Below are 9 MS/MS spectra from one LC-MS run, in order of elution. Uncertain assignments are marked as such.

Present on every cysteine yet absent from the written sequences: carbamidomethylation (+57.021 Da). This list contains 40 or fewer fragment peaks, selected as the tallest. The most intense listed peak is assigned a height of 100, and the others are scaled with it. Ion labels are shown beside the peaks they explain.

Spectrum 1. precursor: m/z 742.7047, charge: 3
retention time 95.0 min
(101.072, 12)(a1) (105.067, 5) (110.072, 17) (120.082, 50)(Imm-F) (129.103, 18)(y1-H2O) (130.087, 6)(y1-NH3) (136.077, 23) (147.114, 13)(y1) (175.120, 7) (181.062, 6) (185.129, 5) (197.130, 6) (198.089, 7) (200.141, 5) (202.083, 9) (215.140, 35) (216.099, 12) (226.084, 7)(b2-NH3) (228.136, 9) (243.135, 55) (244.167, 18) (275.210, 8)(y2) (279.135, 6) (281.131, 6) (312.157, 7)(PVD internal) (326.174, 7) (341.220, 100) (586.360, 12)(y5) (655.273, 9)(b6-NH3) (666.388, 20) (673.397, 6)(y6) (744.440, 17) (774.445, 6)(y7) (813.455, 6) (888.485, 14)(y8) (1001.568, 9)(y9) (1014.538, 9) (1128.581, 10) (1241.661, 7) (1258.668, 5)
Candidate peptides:
1) QNSDNLFGNSFINTSPVDKK at M+1, 90%
Matched intensity: 30%; Precursor neutral mass: 2225.092 Da (M+1 peak)

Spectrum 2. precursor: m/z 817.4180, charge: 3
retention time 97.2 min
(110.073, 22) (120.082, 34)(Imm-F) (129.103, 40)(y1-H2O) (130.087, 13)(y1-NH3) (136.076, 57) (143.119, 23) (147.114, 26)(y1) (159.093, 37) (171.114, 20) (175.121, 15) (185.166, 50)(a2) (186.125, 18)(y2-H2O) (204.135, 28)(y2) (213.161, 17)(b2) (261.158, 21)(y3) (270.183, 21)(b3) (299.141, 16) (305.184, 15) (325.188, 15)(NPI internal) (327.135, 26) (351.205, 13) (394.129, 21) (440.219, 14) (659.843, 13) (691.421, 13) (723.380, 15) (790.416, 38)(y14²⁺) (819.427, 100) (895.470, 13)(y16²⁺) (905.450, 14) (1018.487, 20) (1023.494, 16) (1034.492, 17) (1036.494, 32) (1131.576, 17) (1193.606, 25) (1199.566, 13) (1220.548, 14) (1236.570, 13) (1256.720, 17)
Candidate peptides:
1) VIGEM[Oxidation]NPIESENKFETQIIGGK at M+1, 85%
Matched intensity: 35%; Precursor neutral mass: 2449.232 Da (M+1 peak)

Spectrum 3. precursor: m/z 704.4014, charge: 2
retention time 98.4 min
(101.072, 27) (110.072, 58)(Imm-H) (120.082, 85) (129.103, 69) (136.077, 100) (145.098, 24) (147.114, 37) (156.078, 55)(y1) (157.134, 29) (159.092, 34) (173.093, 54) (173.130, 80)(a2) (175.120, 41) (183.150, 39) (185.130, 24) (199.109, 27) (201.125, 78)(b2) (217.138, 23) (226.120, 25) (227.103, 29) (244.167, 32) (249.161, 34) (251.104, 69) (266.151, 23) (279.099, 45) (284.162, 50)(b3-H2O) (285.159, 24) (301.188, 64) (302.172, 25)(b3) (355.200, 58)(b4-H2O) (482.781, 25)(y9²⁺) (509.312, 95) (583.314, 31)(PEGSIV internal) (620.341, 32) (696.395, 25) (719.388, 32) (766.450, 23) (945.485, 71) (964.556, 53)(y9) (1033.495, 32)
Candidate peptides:
1) SLTAAPEGSIVLLH, 70%
Precursor neutral mass: 1406.788 Da

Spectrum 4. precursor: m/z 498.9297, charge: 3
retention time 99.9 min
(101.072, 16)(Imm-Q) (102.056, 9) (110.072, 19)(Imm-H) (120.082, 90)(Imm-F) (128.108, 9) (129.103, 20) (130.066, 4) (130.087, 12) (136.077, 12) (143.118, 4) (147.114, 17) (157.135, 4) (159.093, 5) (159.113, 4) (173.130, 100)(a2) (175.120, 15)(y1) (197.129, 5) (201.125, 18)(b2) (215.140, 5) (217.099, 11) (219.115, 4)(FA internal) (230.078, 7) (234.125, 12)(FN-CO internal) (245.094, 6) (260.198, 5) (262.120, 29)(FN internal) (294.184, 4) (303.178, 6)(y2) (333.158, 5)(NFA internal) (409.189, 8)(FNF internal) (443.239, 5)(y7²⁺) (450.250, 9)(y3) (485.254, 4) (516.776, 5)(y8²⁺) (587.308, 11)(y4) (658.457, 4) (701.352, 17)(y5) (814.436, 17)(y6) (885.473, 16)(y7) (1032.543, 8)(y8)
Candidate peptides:
1) TVFNFALNHFQR at M+1, 99%
Matched intensity: 73%; Precursor neutral mass: 1493.767 Da (M+1 peak)

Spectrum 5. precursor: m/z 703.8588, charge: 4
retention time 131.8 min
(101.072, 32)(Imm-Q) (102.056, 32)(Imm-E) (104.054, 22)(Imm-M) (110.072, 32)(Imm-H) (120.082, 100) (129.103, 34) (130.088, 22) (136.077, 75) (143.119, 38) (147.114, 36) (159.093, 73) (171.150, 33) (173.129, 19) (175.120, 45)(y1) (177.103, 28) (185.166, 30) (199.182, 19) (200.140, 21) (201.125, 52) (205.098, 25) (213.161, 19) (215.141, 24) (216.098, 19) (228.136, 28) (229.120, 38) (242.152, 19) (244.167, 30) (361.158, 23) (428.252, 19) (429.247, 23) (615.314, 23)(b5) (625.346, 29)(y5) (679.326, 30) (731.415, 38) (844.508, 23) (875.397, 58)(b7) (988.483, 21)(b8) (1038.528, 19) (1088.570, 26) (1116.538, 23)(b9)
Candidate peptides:
1) LRDTEMELQITNESLDNALAELHR at M+1, 90%
Matched intensity: 24%; Precursor neutral mass: 2811.406 Da (M+1 peak)

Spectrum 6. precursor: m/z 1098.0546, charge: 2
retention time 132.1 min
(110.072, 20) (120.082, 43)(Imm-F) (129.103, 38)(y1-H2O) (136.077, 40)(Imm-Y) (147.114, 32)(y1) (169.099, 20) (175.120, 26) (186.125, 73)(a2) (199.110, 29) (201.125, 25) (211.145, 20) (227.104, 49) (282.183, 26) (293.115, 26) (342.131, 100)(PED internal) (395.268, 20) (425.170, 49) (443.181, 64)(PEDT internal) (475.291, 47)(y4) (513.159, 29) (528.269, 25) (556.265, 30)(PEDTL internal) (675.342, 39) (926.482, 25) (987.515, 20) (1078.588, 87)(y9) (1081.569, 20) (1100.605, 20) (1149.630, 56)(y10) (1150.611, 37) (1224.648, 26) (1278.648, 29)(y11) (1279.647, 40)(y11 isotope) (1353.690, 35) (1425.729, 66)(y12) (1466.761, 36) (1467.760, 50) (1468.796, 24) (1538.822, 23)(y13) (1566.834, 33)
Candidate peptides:
1) NVPEDTLFEAPTYEISQIK at M+1, 90%
Matched intensity: 51%; Precursor neutral mass: 2194.095 Da (M+1 peak)

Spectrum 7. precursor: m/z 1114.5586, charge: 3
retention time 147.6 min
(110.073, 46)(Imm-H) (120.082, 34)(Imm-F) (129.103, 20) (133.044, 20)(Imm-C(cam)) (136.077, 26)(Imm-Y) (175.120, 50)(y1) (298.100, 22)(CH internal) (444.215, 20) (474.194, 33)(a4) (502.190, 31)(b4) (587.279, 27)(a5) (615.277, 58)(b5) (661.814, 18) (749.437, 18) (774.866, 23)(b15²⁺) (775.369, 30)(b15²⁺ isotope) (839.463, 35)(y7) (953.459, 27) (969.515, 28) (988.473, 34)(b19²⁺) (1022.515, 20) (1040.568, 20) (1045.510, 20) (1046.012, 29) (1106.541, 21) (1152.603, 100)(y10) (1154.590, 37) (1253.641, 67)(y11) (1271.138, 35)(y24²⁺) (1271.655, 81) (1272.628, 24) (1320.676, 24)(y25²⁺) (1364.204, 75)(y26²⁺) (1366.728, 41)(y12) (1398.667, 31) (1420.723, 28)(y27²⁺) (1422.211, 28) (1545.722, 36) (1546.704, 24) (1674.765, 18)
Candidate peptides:
1) GFCHLSVGQEAIAVGIENAITPTDTVITSYR plus a sodium ion in place of a proton (+21.982 Da), site not determined, 40%
Precursor neutral mass: 3340.654 Da

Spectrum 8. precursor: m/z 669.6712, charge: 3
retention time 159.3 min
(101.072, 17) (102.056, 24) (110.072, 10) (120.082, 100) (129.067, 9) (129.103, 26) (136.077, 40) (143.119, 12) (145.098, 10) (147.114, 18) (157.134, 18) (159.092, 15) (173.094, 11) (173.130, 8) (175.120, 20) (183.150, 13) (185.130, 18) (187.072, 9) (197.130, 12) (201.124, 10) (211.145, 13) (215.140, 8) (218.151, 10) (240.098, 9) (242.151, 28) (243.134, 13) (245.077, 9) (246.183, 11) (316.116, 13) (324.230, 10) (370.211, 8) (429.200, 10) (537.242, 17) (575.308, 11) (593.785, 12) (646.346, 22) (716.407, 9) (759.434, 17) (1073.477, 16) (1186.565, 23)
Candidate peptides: no reliable match
Precursor neutral mass: 2005.992 Da

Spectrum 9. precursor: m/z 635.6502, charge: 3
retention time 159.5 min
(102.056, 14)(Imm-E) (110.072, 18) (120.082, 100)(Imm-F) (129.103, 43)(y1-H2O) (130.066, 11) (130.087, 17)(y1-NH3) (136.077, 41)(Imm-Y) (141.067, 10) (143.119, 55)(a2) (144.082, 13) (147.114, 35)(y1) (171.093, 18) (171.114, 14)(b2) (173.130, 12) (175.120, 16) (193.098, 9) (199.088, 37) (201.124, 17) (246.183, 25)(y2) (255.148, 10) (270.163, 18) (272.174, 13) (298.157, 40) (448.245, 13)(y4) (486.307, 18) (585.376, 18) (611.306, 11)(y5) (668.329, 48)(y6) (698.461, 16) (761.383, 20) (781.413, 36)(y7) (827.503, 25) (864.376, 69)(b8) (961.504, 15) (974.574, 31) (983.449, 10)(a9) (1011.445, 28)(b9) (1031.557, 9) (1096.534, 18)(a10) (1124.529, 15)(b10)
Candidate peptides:
1) GIDEQLADFIIGYSDVK plus a sodium ion in place of a proton (+21.982 Da), site not determined, 90%
Precursor neutral mass: 1903.929 Da

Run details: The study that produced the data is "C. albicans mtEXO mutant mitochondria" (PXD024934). Taxonomy: Candida albicans. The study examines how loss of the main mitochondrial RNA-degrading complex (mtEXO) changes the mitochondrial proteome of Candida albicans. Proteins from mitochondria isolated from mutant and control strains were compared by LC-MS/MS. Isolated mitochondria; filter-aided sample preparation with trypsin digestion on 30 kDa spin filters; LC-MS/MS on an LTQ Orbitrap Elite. Sample conditions: material: isolated mitochondria; extract: FASP trypsin digest. Peptides were produced with trypsin as the protease. MS/MS on LTQ Orbitrap Elite, fragmentation by HCD.